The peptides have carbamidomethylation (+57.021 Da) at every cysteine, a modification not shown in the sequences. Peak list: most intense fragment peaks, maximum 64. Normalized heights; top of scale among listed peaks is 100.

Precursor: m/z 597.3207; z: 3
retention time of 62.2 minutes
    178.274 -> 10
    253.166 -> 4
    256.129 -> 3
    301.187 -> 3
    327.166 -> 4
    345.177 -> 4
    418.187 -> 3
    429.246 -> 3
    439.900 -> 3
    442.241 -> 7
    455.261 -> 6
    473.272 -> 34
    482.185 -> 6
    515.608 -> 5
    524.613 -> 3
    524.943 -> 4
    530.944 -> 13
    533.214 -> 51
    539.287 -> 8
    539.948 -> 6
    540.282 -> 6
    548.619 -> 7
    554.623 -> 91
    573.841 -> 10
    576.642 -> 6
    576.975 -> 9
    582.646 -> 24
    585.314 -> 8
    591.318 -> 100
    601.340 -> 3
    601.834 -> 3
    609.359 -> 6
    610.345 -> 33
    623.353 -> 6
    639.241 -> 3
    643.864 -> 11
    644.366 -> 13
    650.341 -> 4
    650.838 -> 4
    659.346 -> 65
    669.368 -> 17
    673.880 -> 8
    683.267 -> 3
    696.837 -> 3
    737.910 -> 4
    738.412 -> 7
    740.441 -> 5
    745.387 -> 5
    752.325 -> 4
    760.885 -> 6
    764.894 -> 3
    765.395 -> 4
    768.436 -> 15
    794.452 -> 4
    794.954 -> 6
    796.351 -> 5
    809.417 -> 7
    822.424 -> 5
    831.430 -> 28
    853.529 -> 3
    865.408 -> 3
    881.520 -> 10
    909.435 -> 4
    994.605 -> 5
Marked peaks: 253.166 (b2-NH3); 256.129 (internal-PGT); 301.187 (y3-H2O); 327.166 (internal-PGTA); 442.241 (b4); 455.261 (y5-H2O); 473.272 (y5); 591.318 (precursor-H2O^3+); 650.341 (b12-H2O^2+); 650.838 (b12-NH3^2+); 659.346 (b12^2+); 669.368 (b6); 683.267 (y7); 740.441 (a7); 760.885 (y15^2+); 768.436 (b7); 796.351 (y8); 822.424 (b16^2+); 853.529 (a8); 881.520 (b8); 909.435 (y9); 994.605 (b9)
Likeliest peptide: LRGDINVLLLGDPGTAK and a calcium ion in place of two protons (+37.947 Da), position not fixed by the fragments (prob. 0.45) / IRGDINVLLLGDPGTAK plus a calcium ion in place of two protons (+37.947 Da), site not determined (prob. 0.45)

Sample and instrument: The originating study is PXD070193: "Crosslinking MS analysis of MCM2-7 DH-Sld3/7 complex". Sample species: Saccharomyces cerevisiae. Sample details: run type: fraction series; material: purified MCM2-7 double hexamer-Sld3/Sld7 protein complex; treatment: BS3 crosslinking; dose: 5 mM BS3; extract: tryptic peptides, size exclusion enriched crosslinked peptides; fraction: SEC fraction 9. Digestion enzyme: trypsin. The instrument in this experiment was Orbitrap Fusion Lumos.